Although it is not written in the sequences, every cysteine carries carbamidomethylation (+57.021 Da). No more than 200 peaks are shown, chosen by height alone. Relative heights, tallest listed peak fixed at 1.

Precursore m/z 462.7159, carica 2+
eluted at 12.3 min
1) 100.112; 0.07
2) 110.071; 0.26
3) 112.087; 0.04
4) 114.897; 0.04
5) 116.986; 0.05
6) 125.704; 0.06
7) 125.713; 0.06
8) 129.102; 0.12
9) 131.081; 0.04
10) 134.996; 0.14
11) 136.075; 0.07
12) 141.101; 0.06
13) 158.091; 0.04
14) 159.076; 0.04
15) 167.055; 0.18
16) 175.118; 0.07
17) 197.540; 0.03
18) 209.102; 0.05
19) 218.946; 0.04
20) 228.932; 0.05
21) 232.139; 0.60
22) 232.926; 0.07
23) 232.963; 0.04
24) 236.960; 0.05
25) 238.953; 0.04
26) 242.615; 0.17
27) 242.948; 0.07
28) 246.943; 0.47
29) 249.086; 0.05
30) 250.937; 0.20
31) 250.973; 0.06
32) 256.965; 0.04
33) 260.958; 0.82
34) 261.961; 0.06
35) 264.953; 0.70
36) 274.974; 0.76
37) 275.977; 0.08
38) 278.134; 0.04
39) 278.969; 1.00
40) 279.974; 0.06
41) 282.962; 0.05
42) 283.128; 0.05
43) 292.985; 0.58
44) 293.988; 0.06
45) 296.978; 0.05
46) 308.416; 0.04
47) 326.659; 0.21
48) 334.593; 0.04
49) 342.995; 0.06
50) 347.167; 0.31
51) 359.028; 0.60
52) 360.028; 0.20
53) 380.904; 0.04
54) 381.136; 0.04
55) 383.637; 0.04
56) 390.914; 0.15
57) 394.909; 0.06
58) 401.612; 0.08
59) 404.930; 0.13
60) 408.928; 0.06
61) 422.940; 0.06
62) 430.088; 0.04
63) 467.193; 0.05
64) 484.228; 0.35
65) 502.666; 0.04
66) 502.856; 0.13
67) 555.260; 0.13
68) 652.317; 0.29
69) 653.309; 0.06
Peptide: ASNPAHN[Deamidated]GR [0.99]
Modifications: deamidation on N7
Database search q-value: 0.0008
Source protein: Mucin-5AC (MUC5AC, P98088)
Residues: 71-79
Order taken from the database: A1-S2
Assignments: y1 at 175.118, y2 at 232.139, y3 at 347.167, y4 at 484.228, y4(2+) at 242.615, y5 at 555.260, y5(2+) at 278.134, y6 at 652.317, y6(2+) at 326.659, b2 at 159.076, y1-NH3 at 158.091, y4-NH3 at 467.193, a2 at 131.081, immonium H at 110.071, immonium R-NH3 at 112.087

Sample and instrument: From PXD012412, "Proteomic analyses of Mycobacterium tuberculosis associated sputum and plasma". Organisms in this study: Mycobacterium tuberculosis and Homo sapiens. Protein cleavage by trypsin. MS2 spectra: HCD, acquired on Q Exactive.